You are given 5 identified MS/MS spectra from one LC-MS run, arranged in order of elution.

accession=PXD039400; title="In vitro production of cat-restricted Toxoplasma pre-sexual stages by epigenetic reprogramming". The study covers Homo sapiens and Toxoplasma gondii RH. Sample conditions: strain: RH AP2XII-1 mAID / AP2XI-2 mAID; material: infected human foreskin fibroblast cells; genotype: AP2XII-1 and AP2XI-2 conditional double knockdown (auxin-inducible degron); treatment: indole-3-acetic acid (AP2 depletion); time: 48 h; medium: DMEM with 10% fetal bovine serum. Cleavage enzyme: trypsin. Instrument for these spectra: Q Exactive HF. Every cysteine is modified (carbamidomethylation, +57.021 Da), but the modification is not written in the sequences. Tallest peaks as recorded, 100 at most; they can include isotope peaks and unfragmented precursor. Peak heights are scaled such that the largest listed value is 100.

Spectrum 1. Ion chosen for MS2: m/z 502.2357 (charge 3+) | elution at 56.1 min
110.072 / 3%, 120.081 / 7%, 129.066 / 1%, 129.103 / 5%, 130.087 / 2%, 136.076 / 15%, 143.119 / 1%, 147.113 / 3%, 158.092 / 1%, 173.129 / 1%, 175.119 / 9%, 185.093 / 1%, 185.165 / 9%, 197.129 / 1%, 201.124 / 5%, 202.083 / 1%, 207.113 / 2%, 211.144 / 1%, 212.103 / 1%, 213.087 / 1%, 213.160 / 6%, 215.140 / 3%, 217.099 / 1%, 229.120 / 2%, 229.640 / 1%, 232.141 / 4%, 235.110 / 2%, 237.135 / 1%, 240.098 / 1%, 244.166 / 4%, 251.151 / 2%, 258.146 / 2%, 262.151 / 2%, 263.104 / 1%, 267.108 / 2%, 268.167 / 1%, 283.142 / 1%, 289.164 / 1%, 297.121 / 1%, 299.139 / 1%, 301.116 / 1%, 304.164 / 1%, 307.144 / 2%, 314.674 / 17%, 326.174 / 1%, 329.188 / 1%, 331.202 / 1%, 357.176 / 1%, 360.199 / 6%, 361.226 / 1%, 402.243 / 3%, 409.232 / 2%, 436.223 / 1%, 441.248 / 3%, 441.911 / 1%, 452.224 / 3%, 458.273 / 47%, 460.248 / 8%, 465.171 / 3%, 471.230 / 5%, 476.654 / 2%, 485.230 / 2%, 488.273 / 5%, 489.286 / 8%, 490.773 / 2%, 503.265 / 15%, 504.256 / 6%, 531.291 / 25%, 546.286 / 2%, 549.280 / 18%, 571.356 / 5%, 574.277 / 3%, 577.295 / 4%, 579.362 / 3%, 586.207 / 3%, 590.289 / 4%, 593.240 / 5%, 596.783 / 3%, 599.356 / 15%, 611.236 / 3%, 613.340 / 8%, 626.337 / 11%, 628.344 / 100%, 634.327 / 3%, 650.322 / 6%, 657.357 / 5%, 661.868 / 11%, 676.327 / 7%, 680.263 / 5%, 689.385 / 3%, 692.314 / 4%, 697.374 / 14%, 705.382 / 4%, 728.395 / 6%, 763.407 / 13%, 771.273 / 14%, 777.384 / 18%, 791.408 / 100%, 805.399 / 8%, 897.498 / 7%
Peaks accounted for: 175.119 -> y1 +R; 458.273 -> y4 +PSV; 229.640 -> y4^2+; 571.356 -> y5 +I; 267.108 -> b2 +EH; 611.236 -> b5 +ESQ; 771.273 -> b6 +C; 158.092 -> y1-NH3; 441.248 -> y4-NH3; 465.171 -> b4-H2O; 297.121 -> b5-H2O^2+; 110.072 -> immonium H; 136.076 -> immonium Y
Rank 1: EHESQCYIPSVR, firm
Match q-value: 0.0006

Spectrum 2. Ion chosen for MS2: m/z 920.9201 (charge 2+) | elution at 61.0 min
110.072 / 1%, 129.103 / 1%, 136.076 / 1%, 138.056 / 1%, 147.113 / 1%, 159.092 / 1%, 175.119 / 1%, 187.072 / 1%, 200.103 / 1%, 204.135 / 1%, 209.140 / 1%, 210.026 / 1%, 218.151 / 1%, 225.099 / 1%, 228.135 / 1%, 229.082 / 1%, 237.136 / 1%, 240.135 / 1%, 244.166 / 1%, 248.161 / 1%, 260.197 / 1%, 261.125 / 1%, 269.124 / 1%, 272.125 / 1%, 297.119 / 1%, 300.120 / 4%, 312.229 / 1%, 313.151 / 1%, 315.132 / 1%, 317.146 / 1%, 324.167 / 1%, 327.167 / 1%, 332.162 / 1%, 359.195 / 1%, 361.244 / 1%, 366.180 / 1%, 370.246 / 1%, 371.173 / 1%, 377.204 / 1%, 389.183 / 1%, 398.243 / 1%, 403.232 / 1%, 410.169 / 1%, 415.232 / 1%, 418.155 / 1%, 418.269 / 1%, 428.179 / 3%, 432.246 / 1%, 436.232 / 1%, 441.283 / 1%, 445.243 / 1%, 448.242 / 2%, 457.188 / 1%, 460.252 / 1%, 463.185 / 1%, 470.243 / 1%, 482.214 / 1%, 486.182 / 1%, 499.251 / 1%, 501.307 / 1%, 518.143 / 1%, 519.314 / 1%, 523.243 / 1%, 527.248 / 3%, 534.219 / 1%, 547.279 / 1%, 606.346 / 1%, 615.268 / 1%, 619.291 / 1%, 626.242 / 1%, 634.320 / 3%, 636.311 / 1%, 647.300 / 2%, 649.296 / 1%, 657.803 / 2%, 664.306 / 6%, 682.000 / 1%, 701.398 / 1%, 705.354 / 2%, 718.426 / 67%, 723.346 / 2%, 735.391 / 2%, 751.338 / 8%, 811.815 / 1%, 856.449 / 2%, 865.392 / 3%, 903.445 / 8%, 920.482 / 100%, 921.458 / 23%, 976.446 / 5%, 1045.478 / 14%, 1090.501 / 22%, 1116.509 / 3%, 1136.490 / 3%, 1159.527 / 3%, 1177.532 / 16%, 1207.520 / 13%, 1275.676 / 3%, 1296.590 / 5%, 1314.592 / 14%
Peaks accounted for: 147.113 -> y1 +K; 248.161 -> y2 +T; 377.204 -> y3 +E; 448.242 -> y4 +A; 634.320 -> y5 +W; 705.354 -> y6 +A; 865.392 -> y7 +C; 1090.501 -> y9 +PQ; 1177.532 -> y10 +S; 1314.592 -> y11 +H; 657.803 -> y11^2+; 229.082 -> b2 +(ac)-AD; 300.120 -> b3 +A; 428.179 -> b4 +Q; 527.248 -> b5 +V; 664.306 -> b6 +H; 751.338 -> b7 +S; 976.446 -> b9 +PQ; 1136.490 -> b10 +C; 1207.520 -> b11 +A; 129.103 -> y1-H2O; 359.195 -> y3-H2O; 1159.527 -> y10-H2O; 1296.590 -> y11-H2O; 410.169 -> b4-H2O; 272.125 -> a3; 499.251 -> a5; 636.311 -> a6; 723.346 -> a7; 187.072 -> DA internal; 200.103 -> AQ internal; 209.140 -> VH-CO internal; 225.099 -> HS internal; 228.135 -> QV internal; 237.136 -> VH internal; 313.151 -> SPQ internal; 315.132 -> DAQ internal; 324.167 -> VHS internal; 418.155 -> CAW internal; 436.232 -> AQVH internal; 457.188 -> PQCA internal; 110.072 -> immonium H; 159.092 -> immonium W
Rank 1: (ac)-ADAQVHSPQCAWAETK, firm
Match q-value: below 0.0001

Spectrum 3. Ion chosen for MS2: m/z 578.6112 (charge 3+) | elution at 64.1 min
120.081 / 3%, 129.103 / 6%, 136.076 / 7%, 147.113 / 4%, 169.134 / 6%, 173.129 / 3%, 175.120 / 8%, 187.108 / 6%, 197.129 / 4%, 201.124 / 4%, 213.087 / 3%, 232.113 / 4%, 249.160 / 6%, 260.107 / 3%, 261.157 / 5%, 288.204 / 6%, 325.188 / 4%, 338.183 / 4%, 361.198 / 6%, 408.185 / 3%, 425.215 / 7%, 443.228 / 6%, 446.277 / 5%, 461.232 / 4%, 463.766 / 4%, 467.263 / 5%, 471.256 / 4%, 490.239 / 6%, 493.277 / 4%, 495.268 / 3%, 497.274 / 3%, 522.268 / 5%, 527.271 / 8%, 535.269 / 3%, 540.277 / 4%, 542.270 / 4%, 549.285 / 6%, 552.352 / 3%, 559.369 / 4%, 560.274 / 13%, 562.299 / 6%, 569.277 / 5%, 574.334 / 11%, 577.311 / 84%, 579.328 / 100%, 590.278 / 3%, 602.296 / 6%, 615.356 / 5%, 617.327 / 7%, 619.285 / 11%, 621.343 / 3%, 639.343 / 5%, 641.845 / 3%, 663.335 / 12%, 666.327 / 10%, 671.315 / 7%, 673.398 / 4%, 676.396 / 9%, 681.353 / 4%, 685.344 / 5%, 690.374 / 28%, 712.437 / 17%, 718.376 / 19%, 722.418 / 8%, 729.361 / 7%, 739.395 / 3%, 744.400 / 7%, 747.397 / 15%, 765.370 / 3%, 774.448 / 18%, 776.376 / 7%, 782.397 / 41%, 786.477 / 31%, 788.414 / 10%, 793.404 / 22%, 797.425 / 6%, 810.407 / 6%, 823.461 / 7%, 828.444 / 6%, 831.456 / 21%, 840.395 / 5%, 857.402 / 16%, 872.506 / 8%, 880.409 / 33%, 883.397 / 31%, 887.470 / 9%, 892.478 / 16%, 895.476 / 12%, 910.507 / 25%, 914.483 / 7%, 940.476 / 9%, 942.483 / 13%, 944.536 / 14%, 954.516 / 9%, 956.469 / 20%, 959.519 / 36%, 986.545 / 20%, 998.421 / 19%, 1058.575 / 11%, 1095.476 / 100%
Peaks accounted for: 175.120 -> y1 +R; 361.198 -> y2 +W; 490.239 -> y3 +E; 619.285 -> y4 +E; 883.397 -> y6 +TY; 998.421 -> y7 +D; 1095.476 -> y8 +P; 443.228 -> b4; 540.277 -> b5 +P; 639.343 -> b6 +V; 425.215 -> b4-H2O; 522.268 -> b5-H2O; 621.343 -> b6-H2O; 325.188 -> QPV internal; 136.076 -> immonium Y
Rank 1: EKGQPVPDTYEEWR, firm
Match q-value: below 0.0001

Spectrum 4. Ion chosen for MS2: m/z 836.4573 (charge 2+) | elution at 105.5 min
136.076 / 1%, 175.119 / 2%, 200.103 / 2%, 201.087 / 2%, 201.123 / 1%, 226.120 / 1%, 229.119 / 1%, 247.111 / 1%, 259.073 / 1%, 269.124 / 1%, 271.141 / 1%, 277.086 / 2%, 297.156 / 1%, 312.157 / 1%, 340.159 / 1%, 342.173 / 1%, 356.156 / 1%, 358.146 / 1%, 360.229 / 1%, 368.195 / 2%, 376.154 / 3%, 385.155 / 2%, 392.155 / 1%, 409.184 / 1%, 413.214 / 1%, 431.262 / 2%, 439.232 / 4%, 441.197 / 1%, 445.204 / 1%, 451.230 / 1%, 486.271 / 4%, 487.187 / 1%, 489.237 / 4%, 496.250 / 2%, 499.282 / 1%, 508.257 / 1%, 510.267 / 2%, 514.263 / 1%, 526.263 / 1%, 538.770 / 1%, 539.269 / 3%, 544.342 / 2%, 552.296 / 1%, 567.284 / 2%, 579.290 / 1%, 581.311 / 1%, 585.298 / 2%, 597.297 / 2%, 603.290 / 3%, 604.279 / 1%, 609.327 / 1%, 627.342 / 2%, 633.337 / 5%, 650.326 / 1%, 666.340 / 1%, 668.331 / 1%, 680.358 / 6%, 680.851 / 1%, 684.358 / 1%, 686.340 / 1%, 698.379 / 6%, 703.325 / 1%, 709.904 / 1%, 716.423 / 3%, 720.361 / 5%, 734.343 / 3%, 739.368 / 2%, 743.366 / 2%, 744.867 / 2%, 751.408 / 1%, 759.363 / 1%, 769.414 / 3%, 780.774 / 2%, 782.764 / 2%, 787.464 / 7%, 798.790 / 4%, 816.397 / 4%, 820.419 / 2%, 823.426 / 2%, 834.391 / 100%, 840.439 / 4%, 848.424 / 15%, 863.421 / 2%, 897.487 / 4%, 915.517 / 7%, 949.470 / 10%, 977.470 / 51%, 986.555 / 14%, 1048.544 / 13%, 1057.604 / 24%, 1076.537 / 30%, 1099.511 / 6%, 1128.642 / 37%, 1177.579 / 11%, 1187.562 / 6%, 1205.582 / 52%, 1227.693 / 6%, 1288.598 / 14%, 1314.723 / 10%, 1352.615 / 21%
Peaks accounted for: 360.229 -> y4; 431.262 -> y5 +A; 544.342 -> y6 +L; 716.423 -> y8 +TA; 787.464 -> y9 +A; 915.517 -> y10 +Q; 986.555 -> y11 +A; 1057.604 -> y12 +A; 1128.642 -> y13 +A; 1227.693 -> y14 +V; 1314.723 -> y15 +S; 200.103 -> b3 +AGA; 271.141 -> b4 +A; 445.204 -> b6 +SS; 686.340 -> b9 +VAA; 201.123 -> y2-NH3; 340.159 -> b5-H2O; 526.263 -> b7-H2O; 597.297 -> b8-H2O; 668.331 -> b9-H2O; 739.368 -> b10-H2O; 342.173 -> AAAQ internal
Rank 1: AGAASSVAAAQATALAAAAK, firm
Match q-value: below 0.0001

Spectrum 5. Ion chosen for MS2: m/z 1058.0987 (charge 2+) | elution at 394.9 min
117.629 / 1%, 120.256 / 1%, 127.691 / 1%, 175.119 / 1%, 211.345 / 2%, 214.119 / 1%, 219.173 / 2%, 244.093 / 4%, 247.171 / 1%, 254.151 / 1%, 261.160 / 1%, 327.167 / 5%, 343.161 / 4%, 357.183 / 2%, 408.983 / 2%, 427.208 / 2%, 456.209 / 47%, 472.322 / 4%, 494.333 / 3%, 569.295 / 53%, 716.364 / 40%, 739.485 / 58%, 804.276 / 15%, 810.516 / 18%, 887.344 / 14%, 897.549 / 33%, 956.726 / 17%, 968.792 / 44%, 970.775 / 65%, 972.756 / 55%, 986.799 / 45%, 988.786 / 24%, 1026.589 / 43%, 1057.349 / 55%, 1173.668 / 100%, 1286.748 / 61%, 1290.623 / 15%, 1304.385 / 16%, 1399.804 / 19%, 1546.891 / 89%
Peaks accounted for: 175.119 -> y1 +R; 472.322 -> y4 +LLA; 739.485 -> y7 +PGL; 810.516 -> y8 +A; 897.549 -> y9 +S; 1026.589 -> y10 +E; 1173.668 -> y11 +F; 1286.748 -> y12 +L; 1399.804 -> y13 +L; 1546.891 -> y14 +F; 327.167 -> b3 +(ac)-AVN; 456.209 -> b4 +E; 569.295 -> b5 +I; 716.364 -> b6 +F; 214.119 -> VN internal; 244.093 -> NE internal; 261.160 -> IF internal; 343.161 -> VNE internal; 494.333 -> PGLLL internal
Rank 1: (ac)-AVNEIFLLFESAPGLLLAR, firm
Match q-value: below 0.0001